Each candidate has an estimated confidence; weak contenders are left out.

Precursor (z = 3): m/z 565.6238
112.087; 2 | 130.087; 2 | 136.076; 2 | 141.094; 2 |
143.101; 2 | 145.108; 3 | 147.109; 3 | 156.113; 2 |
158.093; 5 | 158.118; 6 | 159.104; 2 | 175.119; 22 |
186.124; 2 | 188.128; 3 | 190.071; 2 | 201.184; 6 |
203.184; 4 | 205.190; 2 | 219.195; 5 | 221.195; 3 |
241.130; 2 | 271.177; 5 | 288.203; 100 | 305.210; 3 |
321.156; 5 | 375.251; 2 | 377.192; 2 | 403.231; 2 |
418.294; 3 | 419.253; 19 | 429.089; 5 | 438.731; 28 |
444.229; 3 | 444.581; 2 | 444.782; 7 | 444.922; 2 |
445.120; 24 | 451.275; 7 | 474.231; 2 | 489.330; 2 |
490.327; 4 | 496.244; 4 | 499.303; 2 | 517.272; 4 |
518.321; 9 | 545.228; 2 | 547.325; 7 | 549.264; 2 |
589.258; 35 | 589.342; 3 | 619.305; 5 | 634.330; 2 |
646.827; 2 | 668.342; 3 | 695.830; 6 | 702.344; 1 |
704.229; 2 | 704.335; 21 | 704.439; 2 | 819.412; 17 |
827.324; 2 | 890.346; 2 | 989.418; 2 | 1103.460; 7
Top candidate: [iTRAQ8plex]-NVADDTRSEDLR (0.99)
Chemical formula: C61[13C]7H115N22[15N]O27 | Error: -2.5 ppm | Source protein: Serine and arginine rich splicing factor 10 (Srsf10, A0A8I6A795) | Precursor neutral mass: 1693.850 Da | Residues the ladder does not order: A3-D4, T6-R7, S8-E9
Matched peaks: {"R-NH3 immonium": 112.087, "y1-NH3": 158.093, "y1": 175.119, "y2-NH3": 271.177, "y2": 288.203, "cleaved tag": 305.210, "y3": 403.231, "b1": 419.253, "y7(2+)": 438.731, "internal TRSE": 474.231, "a2": 490.327, "y8(2+)": 496.244, "b2": 518.321, "y5": 619.305, "b9(2+)": 646.827, "b10-NH3(2+)": 695.830, "b10(2+)": 704.335, "b5": 819.412}

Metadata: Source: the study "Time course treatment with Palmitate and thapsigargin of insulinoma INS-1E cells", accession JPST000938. Source species: Rattus rattus. The sample: material: INS-1E insulinoma cells; strain: INS-1E. The digesting enzyme was trypsin. The mass spectrometer used was LTQ Orbitrap Velos, with HCD as the fragmentation method.